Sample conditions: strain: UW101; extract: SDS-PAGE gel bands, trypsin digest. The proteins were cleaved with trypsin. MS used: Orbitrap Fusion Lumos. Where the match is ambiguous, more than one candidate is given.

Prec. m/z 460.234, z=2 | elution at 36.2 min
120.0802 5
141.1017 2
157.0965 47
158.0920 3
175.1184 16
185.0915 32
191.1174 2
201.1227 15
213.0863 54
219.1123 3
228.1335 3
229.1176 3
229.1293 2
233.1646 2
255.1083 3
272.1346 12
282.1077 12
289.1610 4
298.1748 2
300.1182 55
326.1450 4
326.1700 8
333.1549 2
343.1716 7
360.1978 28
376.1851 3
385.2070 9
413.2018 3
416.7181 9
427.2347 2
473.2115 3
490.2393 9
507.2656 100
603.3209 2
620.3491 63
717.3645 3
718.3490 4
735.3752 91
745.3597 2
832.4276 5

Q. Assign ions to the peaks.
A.
120.0802: imm. F
157.0965: a2
158.0920: y1-NH3
175.1184: y1
185.0915: b2
191.1174: int(FA-CO)
201.1227: int(DI-CO)
213.0863: int(PD)
219.1123: int(FA)
229.1176: int(DI)
272.1346: y2-NH3
282.1077: b3-H2O
289.1610: y2
300.1182: b3
326.1700: int(PDI)
333.1549: int(FAN)
343.1716: y3-NH3
360.1978: y3
376.1851: int(DIF)
385.2070: a4
413.2018: b4
416.7181: y7++
490.2393: y4-NH3
507.2656: y4
603.3209: y5-NH3
620.3491: y5
717.3645: y6-H2O
718.3490: y6-NH3
735.3752: y6
832.4276: y7

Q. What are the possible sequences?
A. SPDIFANR
Confidence in the match: 0.99

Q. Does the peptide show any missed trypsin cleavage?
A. Missed sites: 0.

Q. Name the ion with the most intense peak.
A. mz=507.2656; ion=y4; description=the last 4 residues (FANR), charge 1+

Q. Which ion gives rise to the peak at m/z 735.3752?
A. Assignment for m/z 735.3752: y6, i.e. the last 6 residues (DIFANR), charge 1+.

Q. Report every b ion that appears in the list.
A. b2, b3 and b4.